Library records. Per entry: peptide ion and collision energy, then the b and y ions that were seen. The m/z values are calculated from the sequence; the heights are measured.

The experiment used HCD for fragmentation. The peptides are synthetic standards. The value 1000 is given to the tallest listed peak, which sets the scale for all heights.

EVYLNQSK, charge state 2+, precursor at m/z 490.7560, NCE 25
<pre>
#1 147.113 40 y1
#2 229.118 240 b2
#3 234.145 110 y2
#4 295.169 30 y5^2+
#5 362.203 110 y3
#6 376.701 580 y6^2+
#7 392.182 40 b3
#8 426.235 20 y7^2+
#9 476.246 910 y4
#10 589.330 640 y5
#11 752.394 1000 y6
#12 851.462 20 y7
</pre>

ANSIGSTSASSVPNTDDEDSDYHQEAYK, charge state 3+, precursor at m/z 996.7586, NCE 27
<pre>
#1 147.113 20 y1
#2 186.087 100 b2
#3 273.119 190 b3
#4 310.176 30 y2
#5 381.213 30 y3
#6 386.203 30 b4
#7 443.225 20 b5
#8 510.256 30 y4
#9 530.257 10 b6
#10 570.751 10 y9^2+
#11 631.305 20 b7
#12 638.314 50 y5
#13 692.786 10 y11^2+
#14 718.337 20 b8
#15 750.300 20 y12^2+
#16 775.373 40 y6
#17 858.337 30 y14^2+
#18 938.437 50 y7
#19 963.885 1000 y16^2+
#20 1013.419 120 y17^2+
#21 1053.464 10 y8
#22 1056.935 60 y18^2+
#23 1100.451 130 y19^2+
#24 1135.970 80 y20^2+
#25 1140.496 50 y9
#26 1179.486 120 y21^2+
#27 1230.010 50 y22^2+
#28 1255.523 30 y10
#29 1273.526 60 y23^2+
#30 1302.036 210 y24^2+
#31 1358.578 20 y25^2+
#32 1384.565 30 y11
#33 1402.094 10 y26^2+
#34 1499.592 30 y12
#35 1614.619 20 y13
#36 1715.667 20 y14
#37 1926.762 160 y16
</pre>

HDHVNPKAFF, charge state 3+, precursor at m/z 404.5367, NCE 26
<pre>
#1 166.086 970 y1
#2 195.580 170 b3^2+
#3 245.114 200 b4^2+
#4 253.093 280 b2
#5 302.135 1000 b5^2+
#6 305.173 170 y5^2+
#7 313.155 160 y2
#8 350.662 40 b6^2+
#9 362.195 20 y6^2+
#10 384.192 100 y3
#11 390.152 920 b3
#12 411.729 20 y7^2+
#13 414.709 220 b7^2+
#14 450.228 540 b8^2+
#15 489.220 280 b4
#16 512.287 110 y4
#17 523.762 410 b9^2+
#18 537.772 70 y9^2+
#19 603.263 320 b5
#20 609.340 780 y5
#21 700.316 20 b6
#22 723.382 170 y6
#23 828.411 20 b7
</pre>

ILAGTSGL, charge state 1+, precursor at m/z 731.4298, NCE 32
<pre>
#1 132.102 90 y1
#2 189.123 200 y2
#3 227.175 1000 b2
#4 276.155 680 y3
#5 298.213 260 b3
#6 355.234 180 b4
#7 377.203 240 y4
#8 434.225 270 y5
#9 456.282 180 b5
#10 505.262 530 y6
#11 600.335 110 b7
#12 618.346 140 y7
</pre>

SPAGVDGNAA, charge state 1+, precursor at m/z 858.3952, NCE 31
<pre>
#1 185.092 350 b2
#2 256.129 330 b3
#3 313.151 1000 b4
#4 412.219 900 b5
#5 527.246 590 b6
#6 698.310 330 b8
#7 769.348 410 b9
#8 771.363 130 y9
</pre>

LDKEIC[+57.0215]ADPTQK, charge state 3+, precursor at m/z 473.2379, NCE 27
<pre>
#1 147.113 60 y1
#2 229.118 90 b2
#3 237.140 140 y4^2+
#4 275.171 60 y2
#5 294.653 30 y5^2+
#6 357.213 30 b3
#7 376.219 70 y3
#8 380.189 90 b6^2+
#9 410.187 60 y7^2+
#10 415.707 20 b7^2+
#11 473.272 1000 y4
#12 486.256 130 b4
#13 531.250 20 y9^2+
#14 588.299 180 y5
#15 595.298 170 y10^2+
#16 599.340 140 b5
#17 652.811 580 y11^2+
#18 659.336 250 y6
#19 759.371 50 b6
#20 819.367 110 y7
#21 830.408 30 b7
#22 932.451 50 y8
#23 945.435 40 b8
#24 1061.493 40 y9
</pre>

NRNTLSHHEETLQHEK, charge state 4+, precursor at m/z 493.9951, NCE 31
<pre>
#1 147.113 162 y1
#2 207.111 81 y3^2+
#3 243.625 189 b4^2+
#4 276.155 162 y2
#5 327.682 81 y5^2+
#6 343.683 27 b6^2+
#7 378.206 81 y6^2+
#8 384.188 162 y9^3+
#9 385.194 135 b3
#10 406.859 270 b10^3+
#11 412.212 81 b7^2+
#12 413.214 541 y3
#13 429.874 81 y10^3+
#14 440.541 297 b11^3+
#15 458.885 108 y11^3+
#16 480.742 216 b8^2+
#17 486.242 1000 b4
#18 507.249 81 y8^2+
#19 541.273 541 y4
#20 545.263 351 b9^2+
#21 566.608 108 b14^3+
#22 575.778 595 y9^2+
#23 599.326 189 b5
#24 609.622 108 b15^3+
#25 609.784 703 b10^2+
#26 644.307 216 y10^2+
#27 654.357 243 y5
#28 660.308 757 b11^2+
#29 686.358 297 b6
#30 687.823 729 y11^2+
#31 716.850 162 b12^2+
#32 744.365 81 y12^2+
#33 755.405 189 y6
#34 780.879 270 b13^2+
#35 823.417 324 b7
#36 884.447 108 y7
#37 1013.490 81 y8
#38 1150.549 108 y9
</pre>